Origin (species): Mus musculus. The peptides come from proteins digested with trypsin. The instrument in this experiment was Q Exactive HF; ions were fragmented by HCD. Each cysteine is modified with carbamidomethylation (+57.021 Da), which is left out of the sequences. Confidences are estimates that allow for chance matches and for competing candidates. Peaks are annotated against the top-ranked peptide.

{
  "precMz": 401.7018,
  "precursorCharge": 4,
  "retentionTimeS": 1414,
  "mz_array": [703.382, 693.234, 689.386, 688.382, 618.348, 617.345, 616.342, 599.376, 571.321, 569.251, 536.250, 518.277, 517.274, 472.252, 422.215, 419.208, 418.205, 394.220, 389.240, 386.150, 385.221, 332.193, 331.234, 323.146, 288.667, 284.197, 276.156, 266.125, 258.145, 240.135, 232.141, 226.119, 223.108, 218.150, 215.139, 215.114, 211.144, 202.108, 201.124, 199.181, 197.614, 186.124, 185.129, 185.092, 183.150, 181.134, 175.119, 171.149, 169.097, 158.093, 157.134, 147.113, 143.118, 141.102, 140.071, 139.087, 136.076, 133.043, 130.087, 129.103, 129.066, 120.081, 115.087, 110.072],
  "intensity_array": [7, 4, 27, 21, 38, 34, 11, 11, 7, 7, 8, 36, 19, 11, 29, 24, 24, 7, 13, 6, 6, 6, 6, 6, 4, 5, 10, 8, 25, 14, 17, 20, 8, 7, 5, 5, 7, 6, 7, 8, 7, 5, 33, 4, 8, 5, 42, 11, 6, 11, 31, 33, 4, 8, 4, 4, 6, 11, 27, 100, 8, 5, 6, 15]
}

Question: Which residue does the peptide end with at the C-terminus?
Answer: K = lysine.

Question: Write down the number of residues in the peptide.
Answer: It has 15 residues.

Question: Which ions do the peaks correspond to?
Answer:
| m/z | ion |
|---|---|
| 147.113 | y(1) |
| 332.193 | y(3) |
| 536.250 | y(5) |
| 266.125 | b(2) |
| 323.146 | b(3) |
| 422.215 | b(4) |
| 569.251 | b(5) |
| 129.103 | y(1)-H2O |
| 130.087 | y(1)-NH3 |
| 258.145 | y(2)-NH3 |
| 472.252 | y(5)-CH4SO |
| 571.321 | y(6)-CH4SO |
| 394.220 | a(4) |
| 110.072 | H immonium |

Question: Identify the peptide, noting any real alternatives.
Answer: HQGVM(ox)VGIMVGM(ox)GQK, very likely; alternatively HQGVMVGIM(ox)VGM(ox)GQK, long shot; alternatively HQGVM(ox)VGIM(ox)VGMGQK, long shot
Positional isomers that this scan does not fully resolve.

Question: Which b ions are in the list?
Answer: b2, b3, b4 and b5.

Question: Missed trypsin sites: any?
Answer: No missed sites.

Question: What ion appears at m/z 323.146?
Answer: At m/z 323.146 the ion is b(3), which denotes the first 3 residues (HQG), charge 1+.